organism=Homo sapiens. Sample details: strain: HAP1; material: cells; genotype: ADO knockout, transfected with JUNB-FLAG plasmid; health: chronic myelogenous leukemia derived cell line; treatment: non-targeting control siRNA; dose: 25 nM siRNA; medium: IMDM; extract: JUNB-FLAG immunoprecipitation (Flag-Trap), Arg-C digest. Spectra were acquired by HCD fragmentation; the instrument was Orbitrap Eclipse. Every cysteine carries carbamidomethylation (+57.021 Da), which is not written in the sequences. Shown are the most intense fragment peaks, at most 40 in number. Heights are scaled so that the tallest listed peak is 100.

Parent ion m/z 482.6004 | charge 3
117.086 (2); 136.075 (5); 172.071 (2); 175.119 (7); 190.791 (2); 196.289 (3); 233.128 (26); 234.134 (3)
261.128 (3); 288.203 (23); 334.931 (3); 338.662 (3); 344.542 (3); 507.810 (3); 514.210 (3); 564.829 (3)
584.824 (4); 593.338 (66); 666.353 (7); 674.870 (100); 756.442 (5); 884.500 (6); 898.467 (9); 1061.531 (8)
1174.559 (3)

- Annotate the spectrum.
  m/z 136.075: immonium Y
m/z 172.071: int. GN
m/z 175.119: y(1)
m/z 233.128: a(2)
m/z 234.134: a(2) iso1
m/z 288.203: y(2)
m/z 507.810: y(8)(2+)
m/z 564.829: y(9)(2+)
m/z 584.824: y(10)-NH3(2+)
m/z 593.338: y(10)(2+)
m/z 666.353: y(11)-NH3(2+)
m/z 674.870: y(11)(2+)
m/z 756.442: y(6)-NH3
m/z 884.500: y(7)-NH3

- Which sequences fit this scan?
  1. PYGNIQSRLELR - confident

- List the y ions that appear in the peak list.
  y1, y2, y8, y9, y10 and y11.

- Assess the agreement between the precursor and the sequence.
  Theoretical m/z 482.6002; mass error +0.5 ppm.

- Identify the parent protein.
  Polypeptide N-acetylgalactosaminyltransferase 2 (GALNT2, Q10471), residues 407 to 418.